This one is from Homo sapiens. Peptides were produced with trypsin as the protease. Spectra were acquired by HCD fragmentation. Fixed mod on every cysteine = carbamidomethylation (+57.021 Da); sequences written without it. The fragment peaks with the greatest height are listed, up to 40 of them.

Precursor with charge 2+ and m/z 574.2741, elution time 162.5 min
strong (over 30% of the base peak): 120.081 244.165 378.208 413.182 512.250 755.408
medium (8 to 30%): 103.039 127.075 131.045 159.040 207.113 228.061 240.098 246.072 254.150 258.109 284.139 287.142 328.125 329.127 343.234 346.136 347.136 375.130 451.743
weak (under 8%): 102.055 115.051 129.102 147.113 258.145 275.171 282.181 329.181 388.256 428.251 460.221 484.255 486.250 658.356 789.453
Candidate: (carb)-DSFPWEVPK
Assignment confidence: confident
Alternative assignments: n/a
Mods: carbamylation on the N-terminus | Monoisotopic mass: 1146.5346 Da | Matched intensity: 68% | Organism: Homo sapiens | Measured neutral mass: 1146.534 Da
Ion assignments:
Imm-F: 120.08
y6: 755.41
internal PWE: 413.18
internal PWEV: 512.25
y2: 244.17
y6(2+): 378.21
b2: 246.07
b1: 159.04
b2-H2O: 228.06
y3: 343.23
b3-H2O: 375.13
a1: 131.05
internal PW: 284.14
y7(2+): 451.74
Imm-E: 102.06
y1: 147.11
y1-H2O: 129.10
y8-H2O(2+): 486.25
y5: 658.36